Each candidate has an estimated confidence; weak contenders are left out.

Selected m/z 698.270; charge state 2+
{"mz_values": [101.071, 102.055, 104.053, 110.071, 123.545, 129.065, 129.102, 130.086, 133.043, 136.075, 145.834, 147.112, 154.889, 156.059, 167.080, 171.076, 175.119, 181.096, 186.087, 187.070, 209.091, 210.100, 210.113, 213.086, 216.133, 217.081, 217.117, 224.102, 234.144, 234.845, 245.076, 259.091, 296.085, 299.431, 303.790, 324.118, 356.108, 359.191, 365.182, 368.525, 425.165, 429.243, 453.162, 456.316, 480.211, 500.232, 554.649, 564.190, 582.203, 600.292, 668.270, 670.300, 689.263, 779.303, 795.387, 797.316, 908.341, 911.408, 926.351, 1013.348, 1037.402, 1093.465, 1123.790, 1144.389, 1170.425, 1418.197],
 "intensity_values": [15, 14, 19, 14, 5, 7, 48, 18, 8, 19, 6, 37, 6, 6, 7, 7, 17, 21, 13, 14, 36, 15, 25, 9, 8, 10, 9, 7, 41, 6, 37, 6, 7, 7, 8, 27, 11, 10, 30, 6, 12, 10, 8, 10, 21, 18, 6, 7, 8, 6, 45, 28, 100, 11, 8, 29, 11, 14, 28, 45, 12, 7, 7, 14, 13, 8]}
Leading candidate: QPDEEEGMDMSK
Assignment confidence: 0.99
Close rivals: -
Monoisotopic mass: 1394.5330 Da
Intensity explained: 65%
Bond coverage: 8 of 11
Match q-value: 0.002
Cleavage: one end was not made by the enzyme
Order taken from the database: Q1-P2, D3-E4, G7-M8
Ions assigned:
m/z 147.112: y1
m/z 234.144: y2
m/z 365.182: y3
m/z 480.211: y4
m/z 668.270: y6
m/z 797.316: y7
m/z 926.351: y8
m/z 1170.425: y10
m/z 129.102: y1-18
m/z 130.086: y1-17
m/z 216.133: y2-18
m/z 217.117: y2-17
m/z 779.303: y7-18
m/z 908.341: y8-18
m/z 209.091: b2-17
m/z 324.118: b3-17
m/z 453.162: b4-17
m/z 582.203: b5-17
m/z 1013.348: b9-18
m/z 1144.389: b10-18
m/z 101.071: a1
m/z 689.263: parent-18^2+
m/z 187.070: int. EG
m/z 213.086: int. PD
m/z 217.081: int. DE-28
m/z 245.076: int. DE
m/z 259.091: int. EE
m/z 102.055: imm. E
m/z 104.053: imm. M

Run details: The sample derives from Actinia fragacea. Sample details: extract: SDT buffer protein extract, trypsin digest. The proteins underwent trypsin digestion. Mass spectrometer: Q Exactive HF. Fragmentation method: HCD.